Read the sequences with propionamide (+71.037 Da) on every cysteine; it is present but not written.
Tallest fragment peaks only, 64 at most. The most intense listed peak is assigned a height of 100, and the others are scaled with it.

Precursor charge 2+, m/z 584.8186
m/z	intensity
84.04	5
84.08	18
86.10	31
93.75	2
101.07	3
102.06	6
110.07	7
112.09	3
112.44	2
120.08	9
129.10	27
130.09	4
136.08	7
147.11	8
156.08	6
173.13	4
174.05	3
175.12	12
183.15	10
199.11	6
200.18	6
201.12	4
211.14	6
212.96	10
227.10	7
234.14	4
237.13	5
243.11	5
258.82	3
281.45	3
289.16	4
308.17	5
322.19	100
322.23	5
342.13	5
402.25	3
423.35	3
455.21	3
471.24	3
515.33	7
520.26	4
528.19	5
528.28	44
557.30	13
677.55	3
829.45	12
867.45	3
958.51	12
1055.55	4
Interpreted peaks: 84.04 = immonium E-H2O | 86.10 = immonium L/I | 101.07 = immonium Q | 102.06 = immonium E | 112.09 = immonium R-NH3 | 175.12 = y1 | 183.15 = a2 | 211.14 = b2 | 289.16 = y2 | 342.13 = PED internal | 402.25 = y3 | 455.21 = b4 | 471.24 = y8-NH3++ | 515.33 = y4 | 528.28 = y9++ | 829.45 = y7 | 1055.55 = y9
Best match: LPEDQAIINR
Certainty: high
Chemical formula: C50H85N15O17 | Mass error: -1.8 ppm | Source protein: Dihydroorotate dehydrogenase (quinone), mitochondrial (DHODH, Q5E9W3) | Position in protein: 136-145 | Precursor neutral mass: 1167.623 Da | Order not shown by the fragments: Q5-A6

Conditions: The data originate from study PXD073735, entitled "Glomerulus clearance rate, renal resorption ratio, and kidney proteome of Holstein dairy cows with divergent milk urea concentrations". The analysed material came from Bos taurus. Conditions of this sample: strain: German Holstein; material: kidney cortex and medulla; medium: total mixed ration, 15% crude protein. Proteins were cut into peptides with trypsin. Measured on Q Exactive HF.